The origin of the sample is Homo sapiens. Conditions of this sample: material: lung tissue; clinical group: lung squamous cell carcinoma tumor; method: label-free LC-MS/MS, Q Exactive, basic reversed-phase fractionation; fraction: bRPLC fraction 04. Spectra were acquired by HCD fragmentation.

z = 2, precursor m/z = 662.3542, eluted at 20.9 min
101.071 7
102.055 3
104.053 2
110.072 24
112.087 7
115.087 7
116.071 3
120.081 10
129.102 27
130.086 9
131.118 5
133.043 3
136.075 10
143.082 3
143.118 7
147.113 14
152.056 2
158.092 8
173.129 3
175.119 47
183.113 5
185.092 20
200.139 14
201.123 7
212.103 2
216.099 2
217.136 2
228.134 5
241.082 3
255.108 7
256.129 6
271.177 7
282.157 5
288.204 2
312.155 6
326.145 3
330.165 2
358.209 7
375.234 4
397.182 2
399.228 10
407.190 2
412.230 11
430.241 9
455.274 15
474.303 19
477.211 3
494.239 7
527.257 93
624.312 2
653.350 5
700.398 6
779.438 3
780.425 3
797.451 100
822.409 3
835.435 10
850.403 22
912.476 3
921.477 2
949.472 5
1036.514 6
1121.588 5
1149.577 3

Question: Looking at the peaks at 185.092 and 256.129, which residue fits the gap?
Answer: A gap of 71.037 fits alanine (A), residue mass 71.037.

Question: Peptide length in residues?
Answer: Residues: 12.

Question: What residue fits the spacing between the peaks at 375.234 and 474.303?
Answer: The spacing comes out at 99.069. That corresponds to valine (V), residue mass 99.068.

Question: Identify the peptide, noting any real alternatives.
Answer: [+42.0106]-AAARDPPEVSLR
Certainty: 0.99
Other candidates: -

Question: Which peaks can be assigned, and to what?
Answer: 797.451: y7, 527.257: b5, 175.119: y1, 850.403: b8, 185.092: b2, 474.303: y4, 412.230: b4, 399.228: y7^2, 158.092: y1-17, 115.087: AA-28 internal, 112.087: Imm-R-17, 358.209: y3-17, 201.123: SL internal, 271.177: y2-17, 256.129: b3, 700.398: y6, 1036.514: b10, 228.134: a3, 949.472: b9, 183.113: SL-18 internal, 1121.588: a11, 653.350: prec-18^2, 375.234: y3, 912.476: y8, 780.425: y7-17, 143.082: AA internal, 822.409: a8, 779.438: y7-18, 102.055: Imm-E, 1149.577: b11, 173.129: SL-28 internal, 921.477: a9, 624.312: b6, 288.204: y2

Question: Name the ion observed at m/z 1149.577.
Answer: The ion observed at m/z 1149.577 is b11. It represents the first 11 residues (AAARDPPEVSL), charge 1+.

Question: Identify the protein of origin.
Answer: Fucose-1-phosphate guanylyltransferase (FPGT, O14772), residues 15 to 26.